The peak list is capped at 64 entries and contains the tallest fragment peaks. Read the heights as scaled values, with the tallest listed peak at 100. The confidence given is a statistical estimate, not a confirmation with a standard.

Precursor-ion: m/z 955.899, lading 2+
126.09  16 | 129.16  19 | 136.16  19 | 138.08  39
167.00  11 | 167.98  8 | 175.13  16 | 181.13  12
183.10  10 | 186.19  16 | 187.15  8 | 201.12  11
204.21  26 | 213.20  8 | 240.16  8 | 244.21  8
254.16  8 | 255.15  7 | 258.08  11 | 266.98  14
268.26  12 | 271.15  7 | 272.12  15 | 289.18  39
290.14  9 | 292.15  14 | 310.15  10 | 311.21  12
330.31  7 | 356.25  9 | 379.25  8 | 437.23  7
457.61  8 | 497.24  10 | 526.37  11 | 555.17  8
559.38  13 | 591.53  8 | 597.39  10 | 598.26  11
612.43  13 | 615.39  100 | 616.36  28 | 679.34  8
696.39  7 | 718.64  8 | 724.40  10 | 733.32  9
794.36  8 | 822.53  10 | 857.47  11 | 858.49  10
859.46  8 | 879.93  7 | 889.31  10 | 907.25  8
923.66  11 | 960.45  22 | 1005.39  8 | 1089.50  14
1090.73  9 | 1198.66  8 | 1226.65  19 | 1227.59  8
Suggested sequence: YQLS(ph)IHETEDPNDNR, 99%
PTMs: phosphorylation on S4
Elemental formula: C76H116N23O33P
Share of listed intensity explained: 39%
Backbone bonds with an ion: 8 of 14
Protein's organism: Mus musculus
Ions assigned:
  615.39 y5
  289.18 y2
  616.36 y5 M+1
  960.45 y8
  1226.65 y10
  175.13 y1
  292.15 b2
  1089.50 y9
  598.26 y5-NH3
  822.53 b6
  724.40 b6-H3PO4
  794.36 a6
  907.25 prec-H3PO4++
  1227.59 y10 M+1
  1198.66 b10-H3PO4
  591.53 b9++
  555.17 b4-NH3
  271.15 y2-H2O

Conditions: The sample was sourced from Mus musculus. Tandem mass spectra were obtained on Orbitrap Fusion Lumos. The fragment scans are low resolution (about ±0.5 m/z).